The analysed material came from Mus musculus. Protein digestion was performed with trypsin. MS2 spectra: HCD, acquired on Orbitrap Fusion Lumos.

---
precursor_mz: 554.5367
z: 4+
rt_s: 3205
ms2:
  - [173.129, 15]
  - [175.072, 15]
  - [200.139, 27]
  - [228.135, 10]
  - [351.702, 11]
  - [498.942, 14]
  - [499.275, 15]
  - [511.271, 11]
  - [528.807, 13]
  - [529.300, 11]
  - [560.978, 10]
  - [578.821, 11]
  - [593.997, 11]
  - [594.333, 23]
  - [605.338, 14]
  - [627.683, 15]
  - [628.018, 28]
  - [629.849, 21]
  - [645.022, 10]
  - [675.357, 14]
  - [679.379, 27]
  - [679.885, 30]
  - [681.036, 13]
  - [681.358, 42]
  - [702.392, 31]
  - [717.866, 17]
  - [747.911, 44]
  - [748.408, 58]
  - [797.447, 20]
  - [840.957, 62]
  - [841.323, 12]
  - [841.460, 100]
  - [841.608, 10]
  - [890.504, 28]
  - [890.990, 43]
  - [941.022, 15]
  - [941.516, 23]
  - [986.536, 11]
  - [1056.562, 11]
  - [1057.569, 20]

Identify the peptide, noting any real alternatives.
SSC(cam)TVSVHVSDRVVPPSFVR (confidence 99%)

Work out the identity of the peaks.
  175.072 b2
  351.702 y6++
  498.942 y13+++
  499.275 y13+++ 13C
  560.978 y15+++
  593.997 y16+++
  594.333 y16+++ 13C
  605.338 y5
  627.683 y17+++
  628.018 y17+++ 13C
  629.849 y11++
  679.379 y12++
  679.885 y12++ 13C
  681.036 y18+++
  702.392 y6
  747.911 y13++
  748.408 y13++ 13C
  797.447 y14++
  840.957 y15++
  841.460 y15++ 13C
  890.504 y16++
  941.022 y17++
  941.516 y17++ 13C

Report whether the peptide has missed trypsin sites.
n = 1; after R12.

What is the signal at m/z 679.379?
mz=679.379; ion=y12++; description=the last 12 residues (VSDRVVPPSFVR), charge 2+

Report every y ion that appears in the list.
y5, y6, y11, y12, y13, y14, y15, y16, y17 and y18.